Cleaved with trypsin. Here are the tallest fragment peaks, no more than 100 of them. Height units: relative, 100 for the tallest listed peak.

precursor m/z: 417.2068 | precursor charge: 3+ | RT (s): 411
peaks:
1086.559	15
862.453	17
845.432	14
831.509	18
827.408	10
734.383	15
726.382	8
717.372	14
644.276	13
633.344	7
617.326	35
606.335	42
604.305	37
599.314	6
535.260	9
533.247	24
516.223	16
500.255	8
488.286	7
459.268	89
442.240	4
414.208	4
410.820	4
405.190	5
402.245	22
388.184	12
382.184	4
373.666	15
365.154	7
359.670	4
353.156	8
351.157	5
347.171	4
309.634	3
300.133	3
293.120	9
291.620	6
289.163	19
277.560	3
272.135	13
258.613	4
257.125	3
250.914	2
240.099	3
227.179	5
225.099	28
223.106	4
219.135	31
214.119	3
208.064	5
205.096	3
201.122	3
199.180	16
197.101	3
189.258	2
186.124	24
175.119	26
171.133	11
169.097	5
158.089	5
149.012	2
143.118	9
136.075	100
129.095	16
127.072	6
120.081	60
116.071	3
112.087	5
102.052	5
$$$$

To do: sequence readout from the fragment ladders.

Converting the precursor at m/z 417.2068 (3+) to neutral mass gives 1248.599 Da.

Here is the y series, read from the C-terminus and starting from water plus a proton (19.018):
y1 175.119: +156.101 = R
y2 289.163: +114.044 = N
y3 402.245: +113.082 = L/I
y4 459.268: +57.023 = G
y5 606.335: +147.067 = F
y6 734.383: +128.048 = Q
y7 862.453: +128.070 = Q
y9 1086.559: +224.106 = maybe H + S; order not shown
Between the last y ion and the whole peptide (MH+): 163.05 = Y

b series, N-terminal residue first, counted from a proton (1.007):
b? 516.223: +515.216 = an unread stretch
b? 644.276: +128.053 = Q

These steps get as far as Y(224.106 Da)QQFGLNR, leaving the gaps open. L is written for L/I.

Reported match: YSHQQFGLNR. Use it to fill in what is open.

SH accounts for the 224.106 gap (calc. 224.091).
Peptide mass: 1248.600 Da (calculated).

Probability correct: 0.99
Annotated peaks: 136.075 = imm. Y | 459.268 = y4 | 120.081 = imm. F | 606.335 = y5 | 225.099 = int SH | 175.119 = y1 | 402.245 = y3 | 289.163 = y2 | 862.453 = y7 | 516.223 = b4 | 1086.559 = y9 | 734.383 = y6 | 845.432 = y7-NH3 | 717.372 = y6-NH3 | 272.135 = y2-NH3 | 644.276 = b5 | 535.260 = y9-NH3++ | 500.255 = y8++ | 353.156 = int SHQ | 112.087 = imm. R-NH3 | 442.240 = y4-NH3 | 223.106 = a2 | 258.613 = b4++ | 257.125 = int QQ | 197.101 = int SH-CO | 205.096 = int FG